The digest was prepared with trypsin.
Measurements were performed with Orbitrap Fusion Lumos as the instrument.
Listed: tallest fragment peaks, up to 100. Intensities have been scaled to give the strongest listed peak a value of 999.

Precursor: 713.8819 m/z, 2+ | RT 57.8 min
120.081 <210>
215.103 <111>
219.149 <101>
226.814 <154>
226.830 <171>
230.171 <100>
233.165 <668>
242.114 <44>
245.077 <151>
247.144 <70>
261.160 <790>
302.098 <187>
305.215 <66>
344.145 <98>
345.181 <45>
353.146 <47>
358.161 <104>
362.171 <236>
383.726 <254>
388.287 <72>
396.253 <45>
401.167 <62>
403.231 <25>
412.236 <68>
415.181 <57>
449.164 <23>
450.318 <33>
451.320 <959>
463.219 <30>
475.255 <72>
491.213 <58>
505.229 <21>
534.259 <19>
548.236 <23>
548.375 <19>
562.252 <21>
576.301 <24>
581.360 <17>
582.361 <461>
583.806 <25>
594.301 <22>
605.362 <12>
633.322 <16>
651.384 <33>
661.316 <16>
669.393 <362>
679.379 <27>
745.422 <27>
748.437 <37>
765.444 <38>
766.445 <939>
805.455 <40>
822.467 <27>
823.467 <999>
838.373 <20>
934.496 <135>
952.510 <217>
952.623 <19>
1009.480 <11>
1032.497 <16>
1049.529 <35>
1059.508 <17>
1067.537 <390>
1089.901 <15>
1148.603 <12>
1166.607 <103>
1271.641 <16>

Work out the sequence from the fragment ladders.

The precursor has m/z 713.8819 and charge 2+, which gives a neutral mass of 1425.749 Da.

From the C-terminus, the y series, with water plus one proton (19.018) as its origin:
y1 451.320: +432.302 = K(+304.21)
y2 582.361: +131.041 = M
y3 669.393: +87.032 = S
y4 766.445: +97.052 = P
y5 823.467: +57.022 = G
y6 952.510: +129.043 = E
y7 1067.537: +115.027 = D
y8 1166.607: +99.070 = V
Delta (MH+ - last y): 260.15 = tentatively F + L/I, order unknown

b series, read from the N-terminus, beginning at a proton (1.007):
b2 261.160: +260.153 = tentatively F + L/I, order unknown
b4 475.255: +214.095 = tentatively D + V, order unknown
b 661.316: +186.061 = tentatively W, or A + D, or E + G, order unknown

Result: {260.153}VDEGPSMK(tmtpro), incomplete where a mass is shown.

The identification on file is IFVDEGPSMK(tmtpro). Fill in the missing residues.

IF weighs 260.152, for the gap of 260.153.
Calculated mass 1425.750 Da; observed 1425.749 Da.

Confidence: very strong
Identified fragments:
m/z 120.081: F immonium
m/z 215.103: VD internal
m/z 219.149: FV-28 internal
m/z 233.165: a2
m/z 242.114: GPS internal
m/z 245.077: DE internal
m/z 247.144: FV internal
m/z 261.160: b2
m/z 302.098: DEG internal
m/z 305.215: intact tag
m/z 344.145: VDE internal
m/z 362.171: FVD internal
m/z 401.167: VDEG internal
m/z 403.231: y5-18^2
m/z 412.236: y5^2
m/z 451.320: y1
m/z 475.255: b4
m/z 491.213: FVDE internal
m/z 582.361: y2
m/z 583.806: y8^2
m/z 633.322: a6
m/z 651.384: y3-18
m/z 661.316: b6
m/z 669.393: y3
m/z 748.437: y4-18
m/z 766.445: y4
m/z 805.455: y5-18
m/z 823.467: y5
m/z 934.496: y6-18
m/z 952.510: y6
m/z 1049.529: y7-18
m/z 1067.537: y7
m/z 1148.603: y8-18
m/z 1166.607: y8